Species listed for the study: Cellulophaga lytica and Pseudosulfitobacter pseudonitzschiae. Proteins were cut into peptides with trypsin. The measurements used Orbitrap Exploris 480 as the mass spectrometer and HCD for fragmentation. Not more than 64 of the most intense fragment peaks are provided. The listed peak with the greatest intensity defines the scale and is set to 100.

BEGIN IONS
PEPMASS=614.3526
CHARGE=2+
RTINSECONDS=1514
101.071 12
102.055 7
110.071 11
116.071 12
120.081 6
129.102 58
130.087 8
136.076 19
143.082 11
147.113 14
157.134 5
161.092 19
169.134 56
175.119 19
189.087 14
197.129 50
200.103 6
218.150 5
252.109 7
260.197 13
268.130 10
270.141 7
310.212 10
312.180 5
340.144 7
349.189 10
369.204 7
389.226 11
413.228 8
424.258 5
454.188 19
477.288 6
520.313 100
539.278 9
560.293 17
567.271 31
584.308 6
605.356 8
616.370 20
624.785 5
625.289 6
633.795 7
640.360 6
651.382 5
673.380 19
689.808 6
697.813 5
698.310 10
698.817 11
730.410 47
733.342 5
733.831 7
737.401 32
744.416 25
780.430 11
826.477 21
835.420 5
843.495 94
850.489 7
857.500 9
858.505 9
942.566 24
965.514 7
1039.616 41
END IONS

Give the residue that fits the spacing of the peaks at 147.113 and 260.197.
The step is 113.084; leucine or isoleucine (L/I) has residue mass 113.084 and matches it.

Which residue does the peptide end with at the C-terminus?
Residue: lysine (K).

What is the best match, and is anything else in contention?
STPVINGAVELK
Estimated probability: 0.99

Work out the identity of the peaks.
520.313: y10^2+
843.495: y8
129.102: y1-18
169.134: int PV-28
197.129: int PV
730.410: y7
1039.616: y10
942.566: y9
616.370: y6
161.092: a2
189.087: b2
147.113: y1
260.197: y2
310.212: int PVI
268.130: b3-18
130.087: y1-17
102.055: imm. E
424.258: int PVIN
Likely also present: AMHNLPSNNDDDYDLPYKMAK/4 at m/z 613.78, with y2 218.150, b3 340.144, y3 349.189, b4 454.188, y4 477.288, b5 567.271, y6 737.401, y7 850.489, y8 965.514